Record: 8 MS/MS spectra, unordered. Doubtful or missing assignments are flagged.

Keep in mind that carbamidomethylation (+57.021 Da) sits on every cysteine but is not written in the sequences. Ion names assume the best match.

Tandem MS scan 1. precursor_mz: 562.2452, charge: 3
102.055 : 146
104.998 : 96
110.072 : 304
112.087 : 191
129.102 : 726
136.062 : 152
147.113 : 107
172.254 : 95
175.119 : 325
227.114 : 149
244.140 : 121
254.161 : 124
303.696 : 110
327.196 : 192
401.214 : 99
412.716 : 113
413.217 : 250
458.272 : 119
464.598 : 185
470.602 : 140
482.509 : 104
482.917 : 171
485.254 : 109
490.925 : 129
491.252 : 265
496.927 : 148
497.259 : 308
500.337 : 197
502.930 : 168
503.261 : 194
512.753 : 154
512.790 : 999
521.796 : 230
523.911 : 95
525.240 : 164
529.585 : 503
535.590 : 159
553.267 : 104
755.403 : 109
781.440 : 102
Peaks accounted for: -
Candidates: none found

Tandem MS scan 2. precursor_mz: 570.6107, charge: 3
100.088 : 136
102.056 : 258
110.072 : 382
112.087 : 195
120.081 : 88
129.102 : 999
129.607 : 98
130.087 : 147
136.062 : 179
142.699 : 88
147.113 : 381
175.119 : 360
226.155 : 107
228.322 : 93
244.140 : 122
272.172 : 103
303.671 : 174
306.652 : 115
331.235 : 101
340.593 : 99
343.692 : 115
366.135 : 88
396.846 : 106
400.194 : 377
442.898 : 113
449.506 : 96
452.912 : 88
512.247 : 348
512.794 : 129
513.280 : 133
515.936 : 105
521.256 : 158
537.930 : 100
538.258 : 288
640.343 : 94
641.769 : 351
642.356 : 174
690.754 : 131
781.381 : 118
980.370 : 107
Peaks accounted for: -
Candidates: none found

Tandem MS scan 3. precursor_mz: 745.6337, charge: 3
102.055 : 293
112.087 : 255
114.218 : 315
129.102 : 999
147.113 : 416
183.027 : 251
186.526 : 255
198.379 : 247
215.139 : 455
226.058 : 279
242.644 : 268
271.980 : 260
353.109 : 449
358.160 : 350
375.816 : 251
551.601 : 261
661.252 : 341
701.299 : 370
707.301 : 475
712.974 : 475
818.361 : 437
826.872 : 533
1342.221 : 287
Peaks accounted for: -
Candidates: none found

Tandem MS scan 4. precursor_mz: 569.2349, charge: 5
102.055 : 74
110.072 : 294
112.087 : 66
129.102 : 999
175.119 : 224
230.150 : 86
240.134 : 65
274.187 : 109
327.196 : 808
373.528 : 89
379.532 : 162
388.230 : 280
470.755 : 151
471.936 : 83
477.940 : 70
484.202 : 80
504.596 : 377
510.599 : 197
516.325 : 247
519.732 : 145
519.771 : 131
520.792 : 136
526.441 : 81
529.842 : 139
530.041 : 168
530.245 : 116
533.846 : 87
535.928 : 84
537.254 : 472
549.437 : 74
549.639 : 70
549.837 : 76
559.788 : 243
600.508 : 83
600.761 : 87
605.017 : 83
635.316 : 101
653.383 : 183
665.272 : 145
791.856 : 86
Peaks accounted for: -
Candidates: no reliable match

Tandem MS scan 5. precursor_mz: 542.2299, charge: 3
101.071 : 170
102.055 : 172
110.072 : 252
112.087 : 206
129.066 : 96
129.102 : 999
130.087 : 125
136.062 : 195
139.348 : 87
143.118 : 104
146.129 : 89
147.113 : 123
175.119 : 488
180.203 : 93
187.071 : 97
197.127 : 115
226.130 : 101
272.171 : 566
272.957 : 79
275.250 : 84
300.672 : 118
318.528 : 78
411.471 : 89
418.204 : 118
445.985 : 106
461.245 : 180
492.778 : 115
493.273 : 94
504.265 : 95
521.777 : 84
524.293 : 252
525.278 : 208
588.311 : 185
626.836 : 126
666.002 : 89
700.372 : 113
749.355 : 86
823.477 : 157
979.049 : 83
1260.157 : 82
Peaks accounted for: -
Candidates: unknown

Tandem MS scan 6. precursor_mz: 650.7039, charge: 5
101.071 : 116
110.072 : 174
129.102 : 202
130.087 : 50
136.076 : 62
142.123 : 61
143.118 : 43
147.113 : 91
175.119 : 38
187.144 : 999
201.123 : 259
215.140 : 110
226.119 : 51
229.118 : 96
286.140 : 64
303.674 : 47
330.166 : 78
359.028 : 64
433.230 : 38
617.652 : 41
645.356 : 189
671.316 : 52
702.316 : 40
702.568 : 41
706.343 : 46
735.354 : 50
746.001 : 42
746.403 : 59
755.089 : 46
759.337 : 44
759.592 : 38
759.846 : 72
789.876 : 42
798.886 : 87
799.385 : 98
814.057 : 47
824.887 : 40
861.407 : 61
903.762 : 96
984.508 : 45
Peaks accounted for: -
Candidates: not identified

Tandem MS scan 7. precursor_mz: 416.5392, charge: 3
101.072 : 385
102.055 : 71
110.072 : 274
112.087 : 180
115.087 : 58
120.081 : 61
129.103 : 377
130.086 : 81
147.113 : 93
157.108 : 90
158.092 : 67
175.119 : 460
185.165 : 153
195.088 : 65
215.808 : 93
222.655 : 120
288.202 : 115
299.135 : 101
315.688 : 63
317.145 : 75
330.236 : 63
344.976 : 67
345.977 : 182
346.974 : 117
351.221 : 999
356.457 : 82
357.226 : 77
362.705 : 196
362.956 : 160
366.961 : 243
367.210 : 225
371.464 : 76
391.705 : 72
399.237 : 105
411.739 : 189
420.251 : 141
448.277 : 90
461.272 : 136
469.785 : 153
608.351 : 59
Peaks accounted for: -
Candidates: none found

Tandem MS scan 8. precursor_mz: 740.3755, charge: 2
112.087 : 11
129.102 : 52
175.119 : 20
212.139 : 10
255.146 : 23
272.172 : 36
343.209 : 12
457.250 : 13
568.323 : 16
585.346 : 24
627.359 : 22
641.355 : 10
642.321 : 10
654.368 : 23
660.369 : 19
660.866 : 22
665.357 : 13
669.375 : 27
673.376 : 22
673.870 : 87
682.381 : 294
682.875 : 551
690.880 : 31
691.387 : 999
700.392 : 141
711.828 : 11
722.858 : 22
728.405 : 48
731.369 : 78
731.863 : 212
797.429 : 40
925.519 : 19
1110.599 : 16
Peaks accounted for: -
Candidates: unknown

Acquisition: The analysed material came from Homo sapiens. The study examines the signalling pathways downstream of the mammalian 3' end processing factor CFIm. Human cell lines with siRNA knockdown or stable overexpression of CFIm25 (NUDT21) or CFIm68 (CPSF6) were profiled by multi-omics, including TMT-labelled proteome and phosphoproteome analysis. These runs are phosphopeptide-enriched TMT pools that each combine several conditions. These spectra were measured on Q Exactive HF.